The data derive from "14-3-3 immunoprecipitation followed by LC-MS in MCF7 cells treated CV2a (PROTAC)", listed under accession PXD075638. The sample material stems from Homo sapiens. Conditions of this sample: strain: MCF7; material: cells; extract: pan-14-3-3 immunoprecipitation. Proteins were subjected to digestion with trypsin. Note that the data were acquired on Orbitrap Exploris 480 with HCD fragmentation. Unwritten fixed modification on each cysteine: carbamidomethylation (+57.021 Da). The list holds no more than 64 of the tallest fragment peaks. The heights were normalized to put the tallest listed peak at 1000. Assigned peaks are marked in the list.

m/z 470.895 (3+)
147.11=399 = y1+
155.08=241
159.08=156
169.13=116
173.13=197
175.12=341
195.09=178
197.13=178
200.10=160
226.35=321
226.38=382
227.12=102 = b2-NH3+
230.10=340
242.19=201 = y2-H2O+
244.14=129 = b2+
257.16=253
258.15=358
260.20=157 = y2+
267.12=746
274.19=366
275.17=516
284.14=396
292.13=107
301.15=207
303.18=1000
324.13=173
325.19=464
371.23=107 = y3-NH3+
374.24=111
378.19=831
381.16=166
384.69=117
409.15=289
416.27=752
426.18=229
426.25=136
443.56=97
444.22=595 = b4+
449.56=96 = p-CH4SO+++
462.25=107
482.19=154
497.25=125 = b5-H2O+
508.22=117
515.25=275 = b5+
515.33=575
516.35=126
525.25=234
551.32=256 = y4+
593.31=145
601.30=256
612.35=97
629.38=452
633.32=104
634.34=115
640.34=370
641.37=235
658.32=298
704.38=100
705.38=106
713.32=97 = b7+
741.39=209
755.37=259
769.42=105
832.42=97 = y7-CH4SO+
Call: SRAEAES(-18.01)M(+15.99)YQIK
Confidence in the match: 20%
Alternative assignments: SRAEAE(-18.01)SM(+15.99)YQIK (prob. 15%); none of these (prob. 65%)
Neutral mass: 1409.663 Da